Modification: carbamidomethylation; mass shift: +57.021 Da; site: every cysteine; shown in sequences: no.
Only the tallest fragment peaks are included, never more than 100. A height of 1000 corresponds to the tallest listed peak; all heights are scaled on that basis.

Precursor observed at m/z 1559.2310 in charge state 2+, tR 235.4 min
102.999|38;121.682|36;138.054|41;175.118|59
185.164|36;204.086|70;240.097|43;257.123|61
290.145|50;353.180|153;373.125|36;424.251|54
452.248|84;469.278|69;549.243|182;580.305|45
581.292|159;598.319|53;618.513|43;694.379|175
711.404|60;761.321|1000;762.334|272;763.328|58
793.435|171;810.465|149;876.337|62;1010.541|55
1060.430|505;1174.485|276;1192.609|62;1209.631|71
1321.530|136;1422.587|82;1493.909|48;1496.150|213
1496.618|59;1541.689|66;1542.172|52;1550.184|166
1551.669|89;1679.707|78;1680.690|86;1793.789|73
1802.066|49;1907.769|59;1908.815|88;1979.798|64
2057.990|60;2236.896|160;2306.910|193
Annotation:
y1 175.12
y2 290.15
y4 549.24
y6 761.32
y7 876.34
y9 1060.43
y10 1174.49
y11 1321.53
y12 1422.59
y14 1679.71
b2 257.12
b4 469.28
b5 598.32
b6 711.40
b7 810.47
b9 1010.54
b11 1209.63
b2-17 240.10
b3-17 353.18
b4-17 452.25
b5-18 580.31
b5-17 581.29
b6-17 694.38
b7-17 793.44
b11-17 1192.61
precursor-17(2+) 1550.18
Candidates, best first:
1) QQLVELVAEQADLEQTFNPSDPDCVDR as its M+1 isotope, 0.90
PTMs: only the fixed ones | Backbone bonds with an ion: 17 of 26 | Organism: Homo sapiens

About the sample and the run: Biological source: Homo sapiens. Sample conditions: fraction: 03. Cleavage enzyme: trypsin. Fragmented by HCD.